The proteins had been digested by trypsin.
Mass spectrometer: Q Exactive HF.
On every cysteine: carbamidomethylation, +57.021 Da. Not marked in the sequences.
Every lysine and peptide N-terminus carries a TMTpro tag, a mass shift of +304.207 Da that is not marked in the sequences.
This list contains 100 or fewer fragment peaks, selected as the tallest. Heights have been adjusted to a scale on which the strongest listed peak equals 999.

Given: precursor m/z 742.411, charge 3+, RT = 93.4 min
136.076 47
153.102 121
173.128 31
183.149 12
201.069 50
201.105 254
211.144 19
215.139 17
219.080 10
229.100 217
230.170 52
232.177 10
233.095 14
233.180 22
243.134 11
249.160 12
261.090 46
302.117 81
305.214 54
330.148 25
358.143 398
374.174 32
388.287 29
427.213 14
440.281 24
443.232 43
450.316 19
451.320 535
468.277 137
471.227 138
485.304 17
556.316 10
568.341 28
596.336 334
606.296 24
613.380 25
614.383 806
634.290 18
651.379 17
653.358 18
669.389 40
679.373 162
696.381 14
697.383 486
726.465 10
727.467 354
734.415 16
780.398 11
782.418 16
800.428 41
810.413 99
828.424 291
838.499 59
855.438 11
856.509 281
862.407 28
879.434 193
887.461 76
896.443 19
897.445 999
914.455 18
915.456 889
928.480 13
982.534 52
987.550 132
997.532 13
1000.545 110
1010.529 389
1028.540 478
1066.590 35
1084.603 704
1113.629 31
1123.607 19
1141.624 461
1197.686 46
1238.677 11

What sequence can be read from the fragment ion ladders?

The neutral mass is 2224.211 Da for the 3+ precursor at m/z 742.411.

y ladder as read from the C-terminus, with water plus a proton (19.018) as the base:
y1 451.320: +432.302 = K(+304.21)
y2 614.383: +163.063 = Y
y3 727.467: +113.084 = L/I
y4 856.509: +129.042 = E
y5 987.550: +131.041 = M
y6 1084.603: +97.053 = P
y7 1197.686: +113.083 = L/I
Whole peptide (MH+) minus the last y ion: 1027.53 = a gap that this step does not resolve

In the b series, reading runs from the N-terminus and begins at a proton (1.007):
b1 468.277: +467.270 = Y with the terminal +304.21
b2 596.336: +128.059 = Q
b3 697.383: +101.047 = T
b4 828.424: +131.041 = M
b5 915.456: +87.032 = S
b6 1028.540: +113.084 = L/I
b7 1141.624: +113.084 = L/I
b8 1238.677: +97.053 = P

YQTMSILPMELYK is the matched peptide, and its calculated mass is 2224.213 Da. Note that the steps do not separate L from I.

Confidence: high
Peak identities: {"897.445": "b5-H2O", "915.456": "b5", "614.383": "y2", "1084.603": "y6", "451.320": "y1", "697.383": "b3", "1028.540": "b6", "1141.624": "b7", "358.143": "PME internal", "1010.529": "b6-H2O", "727.467": "y3", "596.336": "b2", "828.424": "b4", "856.509": "y4", "201.105": "PM-CO internal", "229.100": "PM internal", "679.373": "b3-H2O", "471.227": "LPME internal", "468.277": "b1", "987.550": "y5", "1000.545": "a6", "810.413": "b4-H2O", "887.461": "a5", "838.499": "y4-H2O", "305.214": "cleaved tag", "201.069": "MS-H2O internal", "136.076": "Y immonium", "261.090": "ME internal", "1197.686": "y7", "800.428": "a4", "669.389": "a3", "1066.590": "y6-H2O", "374.174": "MEL internal", "1113.629": "a7", "568.341": "a2", "440.281": "a1", "211.144": "LP internal", "1123.607": "b7-H2O", "634.290": "PMELY internal", "215.139": "EL-CO internal", "233.095": "TM internal", "183.149": "LP-CO internal", "243.134": "EL internal", "1238.677": "b8", "219.080": "MS internal"}